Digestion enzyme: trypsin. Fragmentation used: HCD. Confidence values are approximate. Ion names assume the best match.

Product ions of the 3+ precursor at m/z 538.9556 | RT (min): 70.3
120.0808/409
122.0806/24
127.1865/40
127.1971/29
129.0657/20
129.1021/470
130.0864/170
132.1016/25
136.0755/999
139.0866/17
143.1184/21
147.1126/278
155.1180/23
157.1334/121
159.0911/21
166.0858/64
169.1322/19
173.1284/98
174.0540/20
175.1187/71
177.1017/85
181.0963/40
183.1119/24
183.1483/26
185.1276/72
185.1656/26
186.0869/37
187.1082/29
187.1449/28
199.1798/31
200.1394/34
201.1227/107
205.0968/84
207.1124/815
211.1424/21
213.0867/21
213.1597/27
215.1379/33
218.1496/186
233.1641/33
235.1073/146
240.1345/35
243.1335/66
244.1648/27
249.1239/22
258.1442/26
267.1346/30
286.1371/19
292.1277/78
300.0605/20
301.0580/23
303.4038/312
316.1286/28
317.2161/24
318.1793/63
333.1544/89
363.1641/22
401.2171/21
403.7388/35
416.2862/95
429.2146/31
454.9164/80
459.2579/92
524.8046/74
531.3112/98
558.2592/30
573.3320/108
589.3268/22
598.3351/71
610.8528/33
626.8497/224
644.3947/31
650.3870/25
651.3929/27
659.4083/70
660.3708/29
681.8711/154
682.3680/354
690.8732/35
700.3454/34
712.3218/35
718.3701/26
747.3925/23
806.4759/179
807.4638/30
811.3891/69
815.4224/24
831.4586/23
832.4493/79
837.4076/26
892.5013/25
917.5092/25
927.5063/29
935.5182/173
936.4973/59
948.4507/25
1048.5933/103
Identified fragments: 147.1126 [y1] | 218.1496 [y2] | 317.2161 [y3] | 416.2862 [y4] | 531.3112 [y5] | 659.4083 [y6] | 806.4759 [y7] | 403.7388 [y7++] | 935.5182 [y8] | 1048.5933 [y9] | 524.8046 [y9++] | 598.3351 [y10++] | 626.8497 [y11++] | 690.8732 [y12++] | 235.1073 [b2] | 363.1641 [b3] | 129.1021 [y1-H2O] | 130.0864 [y1-NH3] | 200.1394 [y2-H2O] | 201.1227 [y2-NH3] | 917.5092 [y8-H2O] | 459.2579 [y8-H2O++] | 681.8711 [y12-H2O++] | 682.3680 [y12-NH3++] | 207.1124 [a2] | 177.1017 [internal GF-CO] | 186.0869 [internal QG] | 205.0968 [internal GF] | 215.1379 [internal LE-CO] | 243.1335 [internal LE] | 292.1277 [internal YQ] | 318.1793 [internal GFL] | 333.1544 [internal QGF] | 120.0808 [immonium F] | 136.0755 [immonium Y]
Suggested sequence: AYQGFLEFKDVVAK
Estimated confidence: 0.99
Modifications: none; Precursor mass error: -0.2 ppm; Intensity explained: 71%; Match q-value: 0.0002; Stretches of unproven order: A1-Y2